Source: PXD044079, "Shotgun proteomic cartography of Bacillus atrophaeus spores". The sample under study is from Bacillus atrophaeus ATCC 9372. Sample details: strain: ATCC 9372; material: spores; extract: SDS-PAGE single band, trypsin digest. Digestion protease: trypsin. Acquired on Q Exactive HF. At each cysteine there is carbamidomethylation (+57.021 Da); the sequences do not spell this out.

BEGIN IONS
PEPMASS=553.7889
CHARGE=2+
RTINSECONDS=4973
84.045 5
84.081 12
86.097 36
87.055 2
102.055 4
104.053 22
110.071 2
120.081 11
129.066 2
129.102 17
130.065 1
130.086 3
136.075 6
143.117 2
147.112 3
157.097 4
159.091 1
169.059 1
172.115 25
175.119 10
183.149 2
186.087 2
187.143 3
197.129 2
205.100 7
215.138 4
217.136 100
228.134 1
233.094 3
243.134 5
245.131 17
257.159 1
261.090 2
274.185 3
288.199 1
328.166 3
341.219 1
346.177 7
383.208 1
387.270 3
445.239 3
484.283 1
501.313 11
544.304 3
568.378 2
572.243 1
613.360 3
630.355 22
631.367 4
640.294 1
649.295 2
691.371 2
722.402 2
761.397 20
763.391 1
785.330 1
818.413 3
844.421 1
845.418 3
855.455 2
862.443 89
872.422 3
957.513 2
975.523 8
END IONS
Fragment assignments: 175.12 y1, 274.19 y2, 387.27 y3, 501.31 y4, 630.36 y5, 761.40 y6, 862.44 y7, 975.52 y8, 245.13 b2, 346.18 b3, 257.16 y2-NH3, 484.28 y4-NH3, 845.42 y7-NH3, 957.51 y8-H2O, 328.17 b3-H2O, 217.14 a2, 187.14 IT-CO internal, 197.13 IT-H2O internal, 205.10 TM-CO internal, 215.14 IT internal, 228.13 NI internal, 233.09 TM internal, 261.09 ME internal, 84.05 imm(E-H2O), 86.10 imm(L/I), 87.06 imm(N), 102.06 imm(E), 104.05 imm(M)
Ranking:
- MITMENIVR 99%
Monoisotopic mass: 1105.5624 Da
Error: +0.8 ppm
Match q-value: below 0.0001
Protein match: Peptide deformylase (def, A0ABN3Z844)
Protein positions: 1-9
Species: Bacillus atrophaeus
Observed mass: 1105.563 Da
Residues whose order the peaks leave open: none